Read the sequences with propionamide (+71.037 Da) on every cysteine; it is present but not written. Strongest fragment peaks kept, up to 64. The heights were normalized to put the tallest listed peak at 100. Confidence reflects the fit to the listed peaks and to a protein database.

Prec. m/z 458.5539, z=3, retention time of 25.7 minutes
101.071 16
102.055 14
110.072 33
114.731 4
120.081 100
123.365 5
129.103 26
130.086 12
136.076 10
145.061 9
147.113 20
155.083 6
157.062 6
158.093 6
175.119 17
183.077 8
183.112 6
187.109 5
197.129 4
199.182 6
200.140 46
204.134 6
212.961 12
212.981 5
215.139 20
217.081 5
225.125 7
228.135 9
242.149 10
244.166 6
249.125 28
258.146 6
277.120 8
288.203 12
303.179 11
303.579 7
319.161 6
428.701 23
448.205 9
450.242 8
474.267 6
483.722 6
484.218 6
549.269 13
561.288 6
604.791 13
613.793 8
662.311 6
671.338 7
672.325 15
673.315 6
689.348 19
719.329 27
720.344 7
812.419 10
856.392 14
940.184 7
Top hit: FELQHGTEEQR
Estimated confidence: 0.99
PTMs: none; Monoisotopic mass: 1372.6371 Da; Mass error: +2.0 ppm; Matched intensity: 50%; Backbone bonds with an ion: 7 of 10; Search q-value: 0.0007; Protein's organism: Bos taurus; Neutral mass: 1372.640 Da; Residues the ladder does not order: L3-Q4, T7-E9
Peak assignments: 101.071 (imm. Q) | 102.055 (imm. E) | 110.072 (imm. H) | 120.081 (imm. F) | 158.093 (y1-NH3) | 175.119 (y1) | 242.149 (int. LQ) | 249.125 (a2) | 277.120 (b2) | 303.179 (y2) | 319.161 (b5-H2O²⁺) | 428.701 (y7²⁺) | 483.722 (y8-H2O²⁺) | 484.218 (y8-NH3²⁺) | 549.269 (y9²⁺) | 604.791 (y10-H2O²⁺) | 613.793 (y10²⁺) | 662.311 (y5) | 719.329 (y6) | 856.392 (y7)

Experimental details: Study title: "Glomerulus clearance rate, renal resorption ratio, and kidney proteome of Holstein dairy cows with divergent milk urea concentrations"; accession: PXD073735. Sample source (organism): Bos taurus. Conditions of this sample: strain: German Holstein; material: kidney cortex and medulla; medium: total mixed ration, 15% crude protein. Protease: trypsin. Acquisition instrument: Q Exactive HF.